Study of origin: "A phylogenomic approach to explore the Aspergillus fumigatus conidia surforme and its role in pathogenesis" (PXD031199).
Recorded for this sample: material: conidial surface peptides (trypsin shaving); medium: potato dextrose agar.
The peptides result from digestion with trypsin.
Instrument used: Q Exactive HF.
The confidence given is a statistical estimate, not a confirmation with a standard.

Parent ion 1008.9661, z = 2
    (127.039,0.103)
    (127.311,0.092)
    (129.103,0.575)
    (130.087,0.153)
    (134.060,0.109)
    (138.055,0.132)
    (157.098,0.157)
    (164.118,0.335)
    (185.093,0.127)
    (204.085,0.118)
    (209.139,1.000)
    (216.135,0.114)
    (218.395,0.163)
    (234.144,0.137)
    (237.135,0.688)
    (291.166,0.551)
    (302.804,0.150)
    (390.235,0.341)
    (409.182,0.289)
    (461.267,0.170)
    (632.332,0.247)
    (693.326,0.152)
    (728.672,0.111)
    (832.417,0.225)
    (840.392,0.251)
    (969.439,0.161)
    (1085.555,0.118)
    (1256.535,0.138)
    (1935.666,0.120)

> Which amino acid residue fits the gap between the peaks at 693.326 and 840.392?
The gap comes to 147.066. The residue that fits is phenylalanine (F), residue mass 147.068.

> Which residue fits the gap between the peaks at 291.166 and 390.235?
The gap equals 99.069 and corresponds to valine (V), which has a residue mass of 99.068.

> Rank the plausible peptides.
{"HVGDLGNFETDAEGNAVGSK": "almost certain"}

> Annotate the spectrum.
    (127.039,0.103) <none>
    (127.311,0.092) <none>
    (129.103,0.575) <y1-H2O+>
    (130.087,0.153) <y1-NH3+>
    (134.060,0.109) <none>
    (138.055,0.132) <none>
    (157.098,0.157) <internal VG>
    (164.118,0.335) <none>
    (185.093,0.127) <none>
    (204.085,0.118) <none>
    (209.139,1.000) <a2+>
    (216.135,0.114) <y2-H2O+>
    (218.395,0.163) <none>
    (234.144,0.137) <y2+>
    (237.135,0.688) <b2+>
    (291.166,0.551) <y3+>
    (302.804,0.150) <none>
    (390.235,0.341) <y4+>
    (409.182,0.289) <b4+>
    (461.267,0.170) <y5+>
    (632.332,0.247) <y7+>
    (693.326,0.152) <b7+>
    (728.672,0.111) <none>
    (832.417,0.225) <y9+>
    (840.392,0.251) <b8+>
    (969.439,0.161) <b9+>
    (1085.555,0.118) <none>
    (1256.535,0.138) <b12+>
    (1935.666,0.120) <none>